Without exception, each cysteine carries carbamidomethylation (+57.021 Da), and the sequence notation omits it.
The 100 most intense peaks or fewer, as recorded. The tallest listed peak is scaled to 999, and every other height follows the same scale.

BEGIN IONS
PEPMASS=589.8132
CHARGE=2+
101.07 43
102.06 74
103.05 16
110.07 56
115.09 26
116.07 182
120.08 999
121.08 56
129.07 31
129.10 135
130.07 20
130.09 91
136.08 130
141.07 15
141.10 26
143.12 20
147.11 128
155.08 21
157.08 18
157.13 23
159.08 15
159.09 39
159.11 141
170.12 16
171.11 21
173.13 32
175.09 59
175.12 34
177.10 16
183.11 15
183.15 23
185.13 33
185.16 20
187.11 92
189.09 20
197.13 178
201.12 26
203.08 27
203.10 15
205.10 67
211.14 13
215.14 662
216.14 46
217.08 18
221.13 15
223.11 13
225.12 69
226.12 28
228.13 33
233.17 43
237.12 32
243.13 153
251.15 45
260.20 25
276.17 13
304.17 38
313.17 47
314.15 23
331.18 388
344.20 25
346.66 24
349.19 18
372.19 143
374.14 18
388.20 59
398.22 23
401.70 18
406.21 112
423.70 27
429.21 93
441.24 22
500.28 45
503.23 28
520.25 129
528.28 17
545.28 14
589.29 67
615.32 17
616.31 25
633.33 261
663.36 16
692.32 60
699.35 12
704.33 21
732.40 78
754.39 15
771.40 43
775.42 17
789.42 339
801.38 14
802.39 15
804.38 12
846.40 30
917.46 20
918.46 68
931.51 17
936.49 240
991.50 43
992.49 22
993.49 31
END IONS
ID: ELFGVLNGW[Oxidation]K, 90%
Modified residues: oxidation on W9
Matched intensity: 65%
Backbone bonds with an ion: 8 of 9
Source protein: Uncharacterized protein LOC449543 (gca, Q63ZW0)
Residues: 104-113
Measured neutral mass: 1177.612 Da
Peak assignments: 120.08 immonium F, 215.14 a2, 331.18 y2-H2O, 789.42 y7, 633.33 y5, 936.49 y8, 243.13 b2, 372.19 b3-H2O, 129.10 y1-H2O, 520.25 y4, 147.11 y1, 406.21 y3, 429.21 b4-H2O, 130.09 y1-NH3, 732.40 y6, 102.06 a1, 225.12 b2-H2O, 205.10 internal FG, 388.20 y3-H2O, 121.08 immonium F M+1, 216.14 a2 M+1, 159.09 immonium W, 304.17 internal FGV, 228.13 internal LN, 503.23 y4-NH3, 616.31 y5-NH3, 374.14 internal NGW[Oxidation], 349.19 y2, 528.28 b5-H2O, 177.10 internal FG-CO

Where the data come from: This one is from Danio rerio. The sample: material: larval heads. The enzyme used for digestion was trypsin. The instrument used was Q Exactive. The software merged each recognised isotope cluster into one peak at charge 1.